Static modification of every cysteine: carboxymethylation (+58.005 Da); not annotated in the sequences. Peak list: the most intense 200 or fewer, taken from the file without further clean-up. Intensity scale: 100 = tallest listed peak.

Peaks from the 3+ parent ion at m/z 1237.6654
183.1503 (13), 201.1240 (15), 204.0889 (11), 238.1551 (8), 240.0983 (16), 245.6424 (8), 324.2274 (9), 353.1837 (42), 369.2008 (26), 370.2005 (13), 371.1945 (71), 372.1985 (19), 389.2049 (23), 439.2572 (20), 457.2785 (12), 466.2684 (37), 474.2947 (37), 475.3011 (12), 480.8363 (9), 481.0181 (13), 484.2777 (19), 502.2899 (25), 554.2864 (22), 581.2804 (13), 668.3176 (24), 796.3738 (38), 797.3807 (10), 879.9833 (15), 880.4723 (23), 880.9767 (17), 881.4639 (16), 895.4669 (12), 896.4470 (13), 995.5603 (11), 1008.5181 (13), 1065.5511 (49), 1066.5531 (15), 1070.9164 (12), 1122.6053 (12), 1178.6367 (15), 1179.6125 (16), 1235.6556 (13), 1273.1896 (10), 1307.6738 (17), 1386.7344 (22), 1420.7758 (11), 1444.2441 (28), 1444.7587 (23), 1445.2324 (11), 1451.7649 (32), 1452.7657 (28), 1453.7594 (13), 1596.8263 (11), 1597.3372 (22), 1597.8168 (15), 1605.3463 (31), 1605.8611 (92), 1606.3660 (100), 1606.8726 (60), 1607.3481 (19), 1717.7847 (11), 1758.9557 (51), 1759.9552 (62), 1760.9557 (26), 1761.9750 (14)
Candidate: LSSTIPLLNDIVDLQ[Deamidated]ITDPQLLELGLVQSPDGHR - low; LSSTIPLLN[Deamidated]DIVDLQITDPQLLELGLVQSPDGHR - very low; LSSTIPLLNDIVDLQITDPQ[Deamidated]LLELGLVQSPDGHR - very low
Peak annotations (best match): 369.20: y(3) | 581.28: y(5) | 668.32: y(6) | 796.37: y(7) | 1008.52: y(9) | 1065.55: y(10) | 1178.64: y(11) | 1307.67: y(12) | 1420.78: y(13) | 1758.96: y(16) | 879.98: y(16)(2+) | 1386.73: y(25)(2+) | 1605.35: y(29)(2+) | 201.12: b(2) | 389.20: b(4) | 502.29: b(5) | 371.19: b(4)-H2O | 484.28: b(5)-H2O | 1605.86: b(15)-H2O | 1759.96: b(33)-H2O(2+) | 474.29: a(5) | 324.23: IPL internal | 370.20: y(3)+i | 372.20: b(4)-H2O+i | 475.30: a(5)+i | 797.38: y(7)+i | 1066.55: y(10)+i | 1606.87: b(15)-H2O+i

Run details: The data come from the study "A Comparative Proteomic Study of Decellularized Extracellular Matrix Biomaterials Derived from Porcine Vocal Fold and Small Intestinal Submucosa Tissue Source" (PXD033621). Species sampled: Sus scrofa. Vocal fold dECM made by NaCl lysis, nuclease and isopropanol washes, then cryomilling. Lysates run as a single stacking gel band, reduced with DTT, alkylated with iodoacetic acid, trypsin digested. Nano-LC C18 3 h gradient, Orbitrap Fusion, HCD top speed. Digestion protease: trypsin. Instrument used: Orbitrap Fusion.